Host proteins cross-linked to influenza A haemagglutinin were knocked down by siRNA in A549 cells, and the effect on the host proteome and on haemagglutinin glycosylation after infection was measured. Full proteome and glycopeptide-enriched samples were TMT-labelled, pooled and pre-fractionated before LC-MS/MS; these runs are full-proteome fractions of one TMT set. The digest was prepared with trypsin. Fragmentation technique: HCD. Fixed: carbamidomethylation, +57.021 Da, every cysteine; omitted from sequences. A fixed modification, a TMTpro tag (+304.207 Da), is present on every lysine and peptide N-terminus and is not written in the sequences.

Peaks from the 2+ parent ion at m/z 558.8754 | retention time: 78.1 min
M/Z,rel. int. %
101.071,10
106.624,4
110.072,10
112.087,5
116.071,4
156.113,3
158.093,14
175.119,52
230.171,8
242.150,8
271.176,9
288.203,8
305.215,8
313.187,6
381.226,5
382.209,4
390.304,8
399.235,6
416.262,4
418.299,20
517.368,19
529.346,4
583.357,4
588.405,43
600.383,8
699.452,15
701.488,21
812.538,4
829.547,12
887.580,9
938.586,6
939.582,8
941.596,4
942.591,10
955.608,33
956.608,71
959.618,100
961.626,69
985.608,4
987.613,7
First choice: LVALQLR
P(correct): 0.99
Modified residues: only the fixed ones | Formula: C45[13C]7H94N12[15N]2O12 | Calculated mass: 1115.7351 Da | Explained intensity: 43% | Cleavages seen: 6 of 6 | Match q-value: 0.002 | Protein: Proteasome assembly chaperone 2 (PSMG2, Q969U7) | Organism: Homo sapiens | Order not shown by the fragments: none
Ions assigned:
175.119	y1
288.203	y2
416.262	y3
529.346	y4
600.383	y5
699.452	y6
418.299	b1
517.368	b2
588.405	b3
701.488	b4
829.547	b5
158.093	y1-NH3
271.176	y2-NH3
399.235	y3-NH3
583.357	y5-NH3
390.304	a1
313.187	internal ALQ
101.071	Imm-Q
112.087	Imm-R-NH3
305.215	cleaved tag